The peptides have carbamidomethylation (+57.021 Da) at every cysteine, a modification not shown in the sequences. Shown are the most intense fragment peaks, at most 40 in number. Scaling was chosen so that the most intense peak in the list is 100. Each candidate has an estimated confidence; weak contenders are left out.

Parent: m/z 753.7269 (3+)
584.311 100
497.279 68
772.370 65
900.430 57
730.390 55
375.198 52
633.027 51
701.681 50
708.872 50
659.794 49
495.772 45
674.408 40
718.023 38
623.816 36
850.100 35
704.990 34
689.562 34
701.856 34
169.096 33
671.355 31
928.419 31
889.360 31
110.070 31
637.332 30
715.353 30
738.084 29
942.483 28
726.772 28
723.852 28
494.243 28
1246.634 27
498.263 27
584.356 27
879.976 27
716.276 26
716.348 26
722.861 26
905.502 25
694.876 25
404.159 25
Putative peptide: FHAIYWPAFLLGAGMSPPQR
Reliability: high, 90%
Could also be: n/a
Formula: C109H155N27O24S; Theoretical neutral mass: 2258.1459 Da; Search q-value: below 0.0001; Protein: Methionine--tRNA ligase, mitochondrial (MARS2, Q96GW9); Protein positions: 315-334; Taxon: Homo sapiens
Interpreted peaks:
y5: 584.311
y4: 497.279
y7: 772.370
y9: 900.430
b12^2+: 708.872
b10^2+: 623.816
b11-H2O^2+: 671.355
imm(H): 110.070
y12^2+: 637.332
y6: 715.353
b10: 1246.634

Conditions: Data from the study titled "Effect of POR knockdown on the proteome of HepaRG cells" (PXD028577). Sample organism: Homo sapiens. Experimental condition: strain: HepaRG; material: differentiated HepaRG cells; genotype: vector control. Cleavage enzyme: trypsin. Source instrument: 6550 iFunnel Q-TOF LC/MS.